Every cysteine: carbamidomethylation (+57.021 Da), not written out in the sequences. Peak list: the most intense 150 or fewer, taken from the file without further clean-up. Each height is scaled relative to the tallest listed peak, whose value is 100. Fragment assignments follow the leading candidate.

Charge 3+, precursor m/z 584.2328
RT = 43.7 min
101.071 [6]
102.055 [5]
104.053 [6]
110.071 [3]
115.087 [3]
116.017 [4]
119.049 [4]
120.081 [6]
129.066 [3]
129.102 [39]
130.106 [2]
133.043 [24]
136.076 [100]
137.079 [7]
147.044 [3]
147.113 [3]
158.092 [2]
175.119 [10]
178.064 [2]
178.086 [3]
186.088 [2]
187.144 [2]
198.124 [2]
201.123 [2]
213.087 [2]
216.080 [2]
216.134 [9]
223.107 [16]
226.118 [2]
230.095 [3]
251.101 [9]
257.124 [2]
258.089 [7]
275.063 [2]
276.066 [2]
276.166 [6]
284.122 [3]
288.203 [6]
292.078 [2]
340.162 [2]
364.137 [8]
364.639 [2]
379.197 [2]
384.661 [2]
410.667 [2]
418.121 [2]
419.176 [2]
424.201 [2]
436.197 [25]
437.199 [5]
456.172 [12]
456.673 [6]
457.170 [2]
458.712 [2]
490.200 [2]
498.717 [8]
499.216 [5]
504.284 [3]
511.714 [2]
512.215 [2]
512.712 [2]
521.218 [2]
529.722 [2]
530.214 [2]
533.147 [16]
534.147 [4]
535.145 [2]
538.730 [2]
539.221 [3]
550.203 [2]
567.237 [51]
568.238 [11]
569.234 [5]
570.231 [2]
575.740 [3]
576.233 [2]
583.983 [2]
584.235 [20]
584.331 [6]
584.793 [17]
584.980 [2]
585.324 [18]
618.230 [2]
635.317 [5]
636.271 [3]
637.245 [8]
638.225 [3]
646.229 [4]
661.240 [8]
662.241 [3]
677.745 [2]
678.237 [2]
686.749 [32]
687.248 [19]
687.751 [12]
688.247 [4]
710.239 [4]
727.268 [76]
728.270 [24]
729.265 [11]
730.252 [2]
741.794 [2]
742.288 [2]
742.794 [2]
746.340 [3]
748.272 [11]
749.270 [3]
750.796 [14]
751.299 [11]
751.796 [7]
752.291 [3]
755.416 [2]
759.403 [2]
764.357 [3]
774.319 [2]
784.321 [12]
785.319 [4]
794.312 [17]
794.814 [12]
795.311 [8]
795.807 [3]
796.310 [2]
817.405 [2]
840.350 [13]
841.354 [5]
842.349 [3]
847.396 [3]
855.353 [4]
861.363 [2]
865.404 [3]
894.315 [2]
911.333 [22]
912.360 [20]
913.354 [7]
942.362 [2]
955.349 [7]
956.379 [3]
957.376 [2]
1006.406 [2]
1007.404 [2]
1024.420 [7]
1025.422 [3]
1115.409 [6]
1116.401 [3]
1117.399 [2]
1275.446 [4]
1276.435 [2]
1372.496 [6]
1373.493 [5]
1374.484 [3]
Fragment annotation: 175.119 y1; 276.166 y2; 436.197 y3; 567.237 y4; 284.122 y4^2; 727.268 y5; 364.137 y5^2; 840.350 y6; 1115.409 y8; 1275.446 y9; 638.225 y9^2; 1372.496 y10; 686.749 y10^2; 750.796 y11^2; 794.312 y12^2; 251.101 b2; 379.197 b3; 911.333 b7; 456.172 b7^2; 1024.420 b8; 158.092 y1-NH3; 710.239 y5-NH3; 677.745 y10-H2O^2; 678.237 y10-NH3^2; 741.794 y11-H2O^2; 742.288 y11-NH3^2; 894.315 b7-NH3; 1006.406 b8-H2O; 223.107 a2; 584.235 precursor^3; 198.124 internal SK-H2O; 216.134 internal SK; 230.095 internal PC-CO; 258.089 internal PC; 276.066 internal CD; 292.078 internal CM; 418.121 internal PCC; 533.147 internal PCCD; 646.229 internal PCCDL; 104.053 imm M; 133.043 imm C(cam); 136.076 imm Y; 137.079 imm Y+i; 364.639 y5^2+i; 437.199 y3+i; 456.673 b7^2+i; 534.147 internal PCCD+i; 568.238 y4+i; 687.248 y10^2+i; 687.751 y10^2+2i; 688.247 y10^2+3i; 728.270 y5+i; 742.794 y11-NH3^2+i; 751.299 y11^2+i; 751.796 y11^2+2i; 794.814 y12^2+i; 795.311 y12^2+2i; 795.807 y12^2+3i; 841.354 y6+i; 842.349 y6+2i; 1007.404 b8-H2O+i; 1025.422 b8+i; 1373.493 y10+i
ID: YSKPCCDLCMCTR (almost certain)
PTMs: only the fixed ones
Elemental formula: C68H111N21O23S5
Calculated monoisotopic mass: 1749.6765 Da
Error: +0.0 ppm
Intensity explained: 66%
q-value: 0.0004
Observed mass: 1749.677 Da
Specificity: one end was not made by the enzyme
Order not shown by the fragments: C6-D7

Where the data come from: The sample: material: tempeh; extract: SDS lysate, S-Trap tryptic peptides. Enzymatic digestion was performed using trypsin. Fragmentation was carried out by HCD, with Orbitrap Exploris 480 as the instrument.